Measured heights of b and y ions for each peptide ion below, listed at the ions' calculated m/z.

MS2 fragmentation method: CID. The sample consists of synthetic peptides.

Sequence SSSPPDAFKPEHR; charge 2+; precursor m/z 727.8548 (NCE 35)
Mz 262.103 Int 1 b_3 / Mz 312.178 Int 189 y_2 / Mz 359.156 Int 9 b_4 / Mz 407.222 Int 2 y_6++ / Mz 441.220 Int 8 y_3 / Mz 442.741 Int 4 y_7++ / Mz 456.209 Int 19 b_5 / Mz 459.222 Int 6 b_9++
Mz 500.254 Int 20 y_8++ / Mz 538.273 Int 371 y_4 / Mz 548.780 Int 35 y_9++ / Mz 571.236 Int 21 b_6 / Mz 572.269 Int 18 b_11++ / Mz 597.307 Int 1000 y_10++ / Mz 640.799 Int 246 b_12++ / Mz 640.823 Int 246 y_11++
Mz 642.273 Int 87 b_7 / Mz 666.368 Int 114 y_5 / Mz 684.339 Int 91 y_12++ / Mz 789.341 Int 75 b_8 / Mz 813.437 Int 94 y_6 / Mz 884.474 Int 188 y_7 / Mz 917.436 Int 36 b_9 / Mz 999.501 Int 29 y_8
Mz 1014.489 Int 2 b_10 / Mz 1096.553 Int 107 y_9 / Mz 1143.532 Int 134 b_11 / Mz 1193.606 Int 34 y_10 / Mz 1280.591 Int 49 b_12 / Mz 1280.638 Int 49 y_11 / Mz 1367.670 Int 1 y_12

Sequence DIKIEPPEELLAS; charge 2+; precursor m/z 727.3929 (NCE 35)
Mz 229.118 Int 2 b_2 / Mz 290.171 Int 6 y_3 / Mz 357.213 Int 7 b_3 / Mz 397.226 Int 1 b_7++ / Mz 403.255 Int 6 y_4 / Mz 461.748 Int 1 b_8++ / Mz 470.297 Int 23 b_4 / Mz 526.269 Int 19 b_9++
Mz 532.298 Int 9 y_5 / Mz 582.811 Int 161 b_10++ / Mz 599.340 Int 428 b_5 / Mz 613.337 Int 17 y_11++ / Mz 639.353 Int 437 b_11++ / Mz 669.879 Int 4 y_12++ / Mz 674.872 Int 1000 b_12++ / Mz 696.393 Int 24 b_6
Mz 758.393 Int 19 y_7 / Mz 793.445 Int 1 b_7 / Mz 855.446 Int 461 y_8 / Mz 922.488 Int 20 b_8 / Mz 984.488 Int 17 y_9 / Mz 1051.531 Int 33 b_9 / Mz 1097.573 Int 18 y_10 / Mz 1164.615 Int 65 b_10
Mz 1225.667 Int 11 y_11 / Mz 1277.699 Int 45 b_11 / Mz 1348.736 Int 1 b_12

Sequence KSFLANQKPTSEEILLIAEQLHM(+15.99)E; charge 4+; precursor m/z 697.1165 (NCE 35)
Mz 216.134 Int 1 b_2 / Mz 295.096 Int 45 y_2 / Mz 331.187 Int 2 b_6++ / Mz 337.152 Int 20 y_5++ / Mz 395.216 Int 3 b_7++ / Mz 401.556 Int 13 b_11+++ / Mz 401.674 Int 13 y_6++ / Mz 432.155 Int 300 y_3
Mz 437.192 Int 31 y_7++ / Mz 459.264 Int 4 b_8++ / Mz 476.287 Int 7 b_4 / Mz 487.584 Int 7 b_13+++ / Mz 493.734 Int 59 y_8++ / Mz 525.279 Int 36 b_14+++ / Mz 545.239 Int 213 y_4 / Mz 547.324 Int 24 b_5
Mz 550.276 Int 40 y_9++ / Mz 558.314 Int 9 b_10++ / Mz 562.974 Int 177 b_15+++ / Mz 600.668 Int 384 b_16+++ / Mz 601.830 Int 66 b_11++ / Mz 606.818 Int 9 y_10++ / Mz 638.363 Int 387 b_17+++ / Mz 661.367 Int 20 b_6
Mz 662.042 Int 252 b_18+++ / Mz 666.347 Int 8 y_17+++ / Mz 666.351 Int 8 b_12++ / Mz 673.297 Int 104 y_5 / Mz 705.056 Int 75 b_19+++ / Mz 730.873 Int 75 b_13++ / Mz 747.047 Int 1 y_19+++ / Mz 747.742 Int 139 b_20+++
Mz 770.726 Int 10 y_20+++ / Mz 785.437 Int 326 b_21+++ / Mz 787.415 Int 276 b_14++ / Mz 789.425 Int 22 b_7 / Mz 792.403 Int 3 y_13++ / Mz 802.340 Int 260 y_6 / Mz 808.421 Int 4 y_21+++ / Mz 843.957 Int 597 b_15++
Mz 857.444 Int 25 y_22+++ / Mz 873.377 Int 313 y_7 / Mz 880.135 Int 91 b_23+++ / Mz 886.443 Int 37 y_15++ / Mz 886.455 Int 37 y_23+++ / Mz 900.499 Int 1000 b_16++ / Mz 917.520 Int 5 b_8 / Mz 934.969 Int 5 y_16++
Mz 957.041 Int 506 b_17++ / Mz 986.461 Int 104 y_8 / Mz 992.559 Int 194 b_18++ / Mz 999.017 Int 1 y_17++ / Mz 1014.573 Int 3 b_9 / Mz 1057.081 Int 56 b_19++ / Mz 1099.545 Int 29 y_9 / Mz 1115.621 Int 3 b_10
Mz 1120.067 Int 1 y_19++ / Mz 1121.110 Int 175 b_20++ / Mz 1155.586 Int 1 y_20++ / Mz 1177.652 Int 4 b_21++ / Mz 1202.653 Int 1 b_11 / Mz 1212.629 Int 3 y_10 / Mz 1319.699 Int 1 b_23++ / Mz 1325.713 Int 3 y_11

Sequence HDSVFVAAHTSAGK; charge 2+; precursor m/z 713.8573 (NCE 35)
Mz 204.134 Int 10 y_2 / Mz 253.093 Int 229 b_2 / Mz 275.171 Int 26 y_3 / Mz 336.177 Int 6 y_7++ / Mz 340.125 Int 55 b_3 / Mz 362.203 Int 44 y_4 / Mz 414.206 Int 12 b_8++ / Mz 421.230 Int 128 y_9++
Mz 439.194 Int 93 b_4 / Mz 463.251 Int 100 y_5 / Mz 482.735 Int 60 b_9++ / Mz 533.259 Int 42 b_10++ / Mz 544.298 Int 9 y_11++ / Mz 586.262 Int 188 b_5 / Mz 600.310 Int 188 y_6 / Mz 612.294 Int 62 b_12++
Mz 640.805 Int 115 b_13++ / Mz 645.328 Int 167 y_13++ / Mz 671.347 Int 291 y_7 / Mz 685.330 Int 1000 b_6 / Mz 742.384 Int 284 y_8 / Mz 756.367 Int 97 b_7 / Mz 827.405 Int 116 b_8 / Mz 841.453 Int 187 y_9
Mz 964.464 Int 69 b_9 / Mz 988.521 Int 428 y_10 / Mz 1065.511 Int 38 b_10 / Mz 1087.589 Int 98 y_11 / Mz 1152.543 Int 26 b_11 / Mz 1174.621 Int 343 y_12 / Mz 1223.580 Int 42 b_12 / Mz 1280.602 Int 27 b_13
Mz 1289.648 Int 56 y_13

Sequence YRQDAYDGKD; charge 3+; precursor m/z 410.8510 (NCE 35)
Mz 134.045 Int 10 y_1 / Mz 160.084 Int 2 y_3++ / Mz 217.598 Int 43 y_4++ / Mz 224.619 Int 4 b_3++ / Mz 262.140 Int 36 y_2 / Mz 282.132 Int 135 b_4++ / Mz 299.129 Int 538 y_5++ / Mz 317.651 Int 732 b_5++
Mz 319.161 Int 273 y_3 / Mz 320.172 Int 79 b_2 / Mz 334.648 Int 35 y_6++ / Mz 392.161 Int 10 y_7++ / Mz 399.182 Int 478 b_6++ / Mz 434.188 Int 1000 y_4 / Mz 448.230 Int 91 b_3 / Mz 456.696 Int 213 b_7++
Mz 485.207 Int 6 b_8++ / Mz 534.241 Int 19 y_9++ / Mz 549.254 Int 34 b_9++ / Mz 563.257 Int 117 b_4 / Mz 597.251 Int 708 y_5 / Mz 634.294 Int 404 b_5 / Mz 668.289 Int 28 y_6 / Mz 783.316 Int 2 y_7
Mz 797.358 Int 17 b_6 / Mz 911.374 Int 1 y_8 / Mz 912.385 Int 2 b_7 / Mz 969.406 Int 3 b_8

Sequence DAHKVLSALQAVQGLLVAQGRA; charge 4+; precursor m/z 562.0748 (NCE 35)
Mz 162.569 Int 1 b_3++ / Mz 187.071 Int 2 b_2 / Mz 216.122 Int 12 y_4++ / Mz 222.131 Int 1 b_6+++ / Mz 246.156 Int 11 y_2 / Mz 251.640 Int 36 y_5++ / Mz 274.820 Int 1 b_8+++ / Mz 276.150 Int 1 b_5++
Mz 301.174 Int 91 y_6++ / Mz 303.178 Int 235 y_3 / Mz 324.130 Int 4 b_3 / Mz 355.201 Int 4 b_10+++ / Mz 357.716 Int 60 y_7++ / Mz 376.208 Int 1 b_7++ / Mz 378.880 Int 6 b_11+++ / Mz 411.903 Int 47 b_12+++
Mz 414.259 Int 28 y_8++ / Mz 431.236 Int 341 y_4 / Mz 442.769 Int 11 y_9++ / Mz 452.225 Int 2 b_4 / Mz 454.589 Int 29 b_13+++ / Mz 468.269 Int 35 b_9++ / Mz 473.597 Int 179 b_14+++ / Mz 502.273 Int 586 y_5
Mz 506.799 Int 25 y_10++ / Mz 511.291 Int 147 b_15+++ / Mz 532.298 Int 41 b_10++ / Mz 548.986 Int 208 b_16+++ / Mz 567.817 Int 44 b_11++ / Mz 591.851 Int 6 y_12++ / Mz 601.342 Int 376 y_6 / Mz 605.688 Int 604 b_18+++
Mz 617.351 Int 80 b_12++ / Mz 641.390 Int 1 y_19+++ / Mz 655.881 Int 16 y_13++ / Mz 664.378 Int 9 b_6 / Mz 667.381 Int 31 b_20+++ / Mz 681.380 Int 88 b_13++ / Mz 709.891 Int 479 b_14++ / Mz 710.755 Int 101 y_21+++
Mz 712.423 Int 8 y_14++ / Mz 714.426 Int 128 y_7 / Mz 719.415 Int 173 b_21+++ / Mz 751.410 Int 5 b_7 / Mz 766.433 Int 903 b_15++ / Mz 791.457 Int 3 y_16++ / Mz 822.975 Int 1000 b_16++ / Mz 827.510 Int 4 y_8
Mz 847.999 Int 1 y_17++ / Mz 872.509 Int 309 b_17++ / Mz 884.531 Int 17 y_9 / Mz 897.533 Int 1 y_18++ / Mz 908.028 Int 45 b_18++ / Mz 935.531 Int 6 b_9 / Mz 961.581 Int 1 y_19++ / Mz 972.057 Int 3 b_19++
Mz 1000.568 Int 2 b_20++ / Mz 1012.590 Int 4 y_10 / Mz 1030.110 Int 1 y_20++ / Mz 1063.589 Int 2 b_10 / Mz 1065.629 Int 1 y_21++ / Mz 1078.619 Int 1 b_21++ / Mz 1111.658 Int 1 y_11 / Mz 1134.627 Int 1 b_11
Mz 1233.695 Int 2 b_12 / Mz 1361.754 Int 1 b_13

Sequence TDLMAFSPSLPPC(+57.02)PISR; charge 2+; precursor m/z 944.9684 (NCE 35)
Mz 330.166 Int 3 b_3 / Mz 375.235 Int 1 y_3 / Mz 461.206 Int 5 b_4 / Mz 470.258 Int 2 y_8++ / Mz 472.288 Int 33 y_4 / Mz 532.244 Int 13 b_5 / Mz 562.300 Int 2 y_10++ / Mz 605.816 Int 1 y_11++
Mz 632.318 Int 5 y_5 / Mz 679.312 Int 55 b_6 / Mz 679.350 Int 55 y_12++ / Mz 714.869 Int 9 y_13++ / Mz 729.371 Int 18 y_6 / Mz 766.344 Int 85 b_7 / Mz 780.389 Int 8 y_14++ / Mz 826.424 Int 1000 y_7
Mz 836.931 Int 10 y_15++ / Mz 863.397 Int 6 b_8 / Mz 894.445 Int 3 y_16++ / Mz 939.508 Int 12 y_8 / Mz 950.429 Int 4 b_9 / Mz 1026.540 Int 14 y_9 / Mz 1063.513 Int 461 b_10 / Mz 1123.593 Int 304 y_10
Mz 1160.566 Int 9 b_11 / Mz 1210.625 Int 169 y_11 / Mz 1257.618 Int 3 b_12 / Mz 1357.693 Int 72 y_12 / Mz 1417.649 Int 41 b_13 / Mz 1428.730 Int 31 y_13 / Mz 1514.702 Int 1 b_14 / Mz 1559.771 Int 2 y_14
Mz 1627.786 Int 17 b_15 / Mz 1714.818 Int 13 b_16